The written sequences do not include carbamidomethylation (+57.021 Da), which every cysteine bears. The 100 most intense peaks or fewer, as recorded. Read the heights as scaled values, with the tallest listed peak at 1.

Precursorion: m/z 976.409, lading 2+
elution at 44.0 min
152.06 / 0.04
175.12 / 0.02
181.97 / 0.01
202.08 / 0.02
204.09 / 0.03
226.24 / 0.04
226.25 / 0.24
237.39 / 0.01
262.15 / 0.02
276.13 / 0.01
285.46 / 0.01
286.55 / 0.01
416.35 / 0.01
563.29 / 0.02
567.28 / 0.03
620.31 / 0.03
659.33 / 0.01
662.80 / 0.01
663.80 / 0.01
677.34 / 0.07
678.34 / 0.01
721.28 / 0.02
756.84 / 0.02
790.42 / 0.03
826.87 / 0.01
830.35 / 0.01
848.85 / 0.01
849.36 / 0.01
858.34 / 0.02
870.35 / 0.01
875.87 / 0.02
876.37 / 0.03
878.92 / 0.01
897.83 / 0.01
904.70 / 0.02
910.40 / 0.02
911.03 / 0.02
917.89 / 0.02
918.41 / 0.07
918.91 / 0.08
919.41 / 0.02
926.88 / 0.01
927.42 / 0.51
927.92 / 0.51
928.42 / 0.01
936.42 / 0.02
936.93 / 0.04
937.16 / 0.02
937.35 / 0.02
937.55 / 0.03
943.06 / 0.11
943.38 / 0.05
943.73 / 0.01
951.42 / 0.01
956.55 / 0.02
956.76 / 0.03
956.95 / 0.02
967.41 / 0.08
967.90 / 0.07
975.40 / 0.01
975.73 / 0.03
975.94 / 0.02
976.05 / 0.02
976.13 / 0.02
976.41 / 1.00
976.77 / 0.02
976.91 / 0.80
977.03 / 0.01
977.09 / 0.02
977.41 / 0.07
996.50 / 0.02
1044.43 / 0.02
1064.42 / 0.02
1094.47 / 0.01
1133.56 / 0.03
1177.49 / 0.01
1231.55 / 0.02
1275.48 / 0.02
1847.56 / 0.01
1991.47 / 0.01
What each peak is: y1 +R at 175.12, y2 +S at 262.15, y5 +PGF at 563.29, y6 +G at 620.31, y7 +G at 677.34, y8 +I at 790.42, y10 +S(ph)H at 1094.47, y11 +H at 1231.55, y15²⁺ at 875.87, b2 +SN at 202.08, b6 at 721.28, b7 +H at 858.34, b10 +S(ph)HI at 1275.48, y10-H3PO4 at 996.50, y11-H3PO4 at 1133.56, y11-H3PO4²⁺ at 567.28, y15-H3PO4²⁺ at 826.87, b9-H3PO4 at 1064.42, a7 at 830.35, precursor-H3PO4²⁺ at 927.42, precursor-H2O²⁺ at 967.41, precursor²⁺ at 976.41, int. FQ at 276.13, y7 13C at 678.34, y15²⁺ 13C at 876.37, precursor-H3PO4²⁺ 13C at 927.92, precursor-H3PO4²⁺ 13C2 at 928.42, precursor-H2O²⁺ 13C at 967.90, precursor²⁺ 13C at 976.91, precursor²⁺ 13C2 at 977.41
Peptide call: SNFQEDHS(ph)HIGGPGFSR [very high]
Calculated mass: 1950.8010 Da
Cleavages seen: 9 of 16
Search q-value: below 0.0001
Residues the ladder does not order: S1-N2, F3-D6, S8-H9, P13-F15

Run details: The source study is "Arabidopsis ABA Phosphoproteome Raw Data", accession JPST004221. The sample was prepared from Arabidopsis thaliana. Experimental condition: strain: Col-0; genotype: wild type; material: root; treatment: abscisic acid (ABA); dose: 50 µM; time: 0 min; extract: phosphopeptide enrichment (HAMMOC). Peptides were generated by digestion with trypsin. The mass spectrometer used was Q Exactive, with HCD as the fragmentation method.